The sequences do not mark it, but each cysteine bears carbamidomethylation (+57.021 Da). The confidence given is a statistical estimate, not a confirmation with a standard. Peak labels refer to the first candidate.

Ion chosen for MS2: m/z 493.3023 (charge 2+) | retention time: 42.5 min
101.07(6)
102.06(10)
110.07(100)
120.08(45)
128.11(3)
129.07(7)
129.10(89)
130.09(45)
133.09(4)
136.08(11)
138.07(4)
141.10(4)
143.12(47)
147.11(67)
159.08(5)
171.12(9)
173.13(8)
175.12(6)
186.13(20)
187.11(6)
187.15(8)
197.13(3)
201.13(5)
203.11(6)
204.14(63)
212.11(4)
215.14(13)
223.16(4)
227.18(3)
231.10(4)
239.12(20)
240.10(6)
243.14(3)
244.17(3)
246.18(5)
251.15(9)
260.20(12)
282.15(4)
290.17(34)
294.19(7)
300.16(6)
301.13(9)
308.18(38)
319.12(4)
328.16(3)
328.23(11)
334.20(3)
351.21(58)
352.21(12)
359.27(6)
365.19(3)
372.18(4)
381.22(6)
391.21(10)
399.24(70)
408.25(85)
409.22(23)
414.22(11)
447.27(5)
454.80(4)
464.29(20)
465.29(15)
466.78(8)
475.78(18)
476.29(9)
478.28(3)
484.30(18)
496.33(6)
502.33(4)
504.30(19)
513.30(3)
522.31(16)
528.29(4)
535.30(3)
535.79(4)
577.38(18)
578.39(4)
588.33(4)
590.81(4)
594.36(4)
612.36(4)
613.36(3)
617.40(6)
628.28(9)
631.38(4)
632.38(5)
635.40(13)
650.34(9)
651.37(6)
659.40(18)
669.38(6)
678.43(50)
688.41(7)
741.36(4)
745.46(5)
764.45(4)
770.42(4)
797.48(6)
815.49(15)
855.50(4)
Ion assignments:
110.07 → imm. H
120.08 → imm. F
129.10 → y1-H2O
130.09 → y1-NH3
143.12 → a2
147.11 → y1
171.12 → b2
186.13 → y2-H2O
187.11 → y2-NH3
187.15 → internal TI-CO
197.13 → internal TI-H2O
204.14 → y2
215.14 → internal TI
223.16 → internal LH-CO
227.18 → internal II
239.12 → internal HT
251.15 → internal LH
290.17 → b3-H2O
308.18 → b3
328.23 → internal TII
351.21 → y3
391.21 → b4-H2O
399.24 → y7-H2O²⁺
408.25 → y7²⁺
409.22 → b4
464.29 → y4
465.29 → internal LHTI
484.30 → precursor-H2O²⁺
504.30 → b5-H2O
522.31 → b5
577.38 → y5
635.40 → b6
678.43 → y6
764.45 → b7-H2O
797.48 → y7-H2O
815.49 → y7
Putative IDs: {"GLHTIIFGK": 0.99}
Elemental formula: C47H76N12O11 | Theoretical neutral mass: 984.5757 Da | Error: +14.6 ppm | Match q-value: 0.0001 | Order not shown by the fragments: G1-L2

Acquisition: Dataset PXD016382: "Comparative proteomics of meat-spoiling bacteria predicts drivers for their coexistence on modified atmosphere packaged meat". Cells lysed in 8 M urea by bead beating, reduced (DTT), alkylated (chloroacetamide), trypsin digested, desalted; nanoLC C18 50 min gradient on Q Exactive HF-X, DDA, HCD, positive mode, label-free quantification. Conditions of this sample: material: bacterial cells; medium: meat simulation medium; time: exponential growth phase. Digestion enzyme: trypsin. Recorded with HCD fragmentation (instrument: Q Exactive HF-X).